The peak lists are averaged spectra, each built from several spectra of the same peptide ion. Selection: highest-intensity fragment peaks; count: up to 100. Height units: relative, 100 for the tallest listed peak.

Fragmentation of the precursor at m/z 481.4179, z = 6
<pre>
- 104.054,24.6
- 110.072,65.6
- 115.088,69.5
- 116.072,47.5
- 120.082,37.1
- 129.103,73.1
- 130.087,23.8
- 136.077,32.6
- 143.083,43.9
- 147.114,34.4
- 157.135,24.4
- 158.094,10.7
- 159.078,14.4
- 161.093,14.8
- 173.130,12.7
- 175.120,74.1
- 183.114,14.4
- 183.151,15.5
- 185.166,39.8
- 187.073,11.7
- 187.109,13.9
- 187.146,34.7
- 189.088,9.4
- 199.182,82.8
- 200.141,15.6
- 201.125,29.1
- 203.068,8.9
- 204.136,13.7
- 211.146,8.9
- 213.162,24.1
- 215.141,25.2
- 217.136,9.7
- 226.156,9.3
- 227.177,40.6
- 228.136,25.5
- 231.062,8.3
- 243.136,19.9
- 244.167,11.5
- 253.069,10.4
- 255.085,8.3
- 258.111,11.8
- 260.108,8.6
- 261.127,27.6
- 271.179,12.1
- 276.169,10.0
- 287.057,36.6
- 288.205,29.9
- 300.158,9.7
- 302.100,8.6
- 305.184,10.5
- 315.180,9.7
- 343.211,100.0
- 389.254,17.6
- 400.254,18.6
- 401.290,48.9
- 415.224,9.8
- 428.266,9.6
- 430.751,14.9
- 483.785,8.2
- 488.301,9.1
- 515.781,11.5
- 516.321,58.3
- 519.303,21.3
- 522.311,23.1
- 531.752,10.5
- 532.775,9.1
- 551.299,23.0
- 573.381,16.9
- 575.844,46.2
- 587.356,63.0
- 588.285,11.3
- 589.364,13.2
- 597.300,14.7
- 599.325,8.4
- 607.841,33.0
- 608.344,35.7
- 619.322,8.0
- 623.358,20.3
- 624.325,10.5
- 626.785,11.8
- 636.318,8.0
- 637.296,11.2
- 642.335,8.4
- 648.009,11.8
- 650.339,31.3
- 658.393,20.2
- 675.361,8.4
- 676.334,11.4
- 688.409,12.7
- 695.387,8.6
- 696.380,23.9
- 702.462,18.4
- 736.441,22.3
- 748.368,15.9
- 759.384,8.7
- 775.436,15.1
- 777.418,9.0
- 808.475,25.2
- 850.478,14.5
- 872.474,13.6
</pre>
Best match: IVSDLDDAIAHIREHGTQHSDAILTR
Assignment confidence: fairly confident, 90%
Other candidates: none in contention
From protein: Gamma-glutamyl phosphate reductase (proA, P07004)
What each peak is:
H immonium	110.072
y1-NH3	158.094
y1	175.120
a2	185.166
b2	213.162
y2	276.169
y3	389.254
b4	415.224
y5	573.381
y16+++	624.325
y17+++	648.009
y6	688.409
y7	775.436

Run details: Sampled organism(s): Escherichia coli. Ion dissociation was performed by HCD.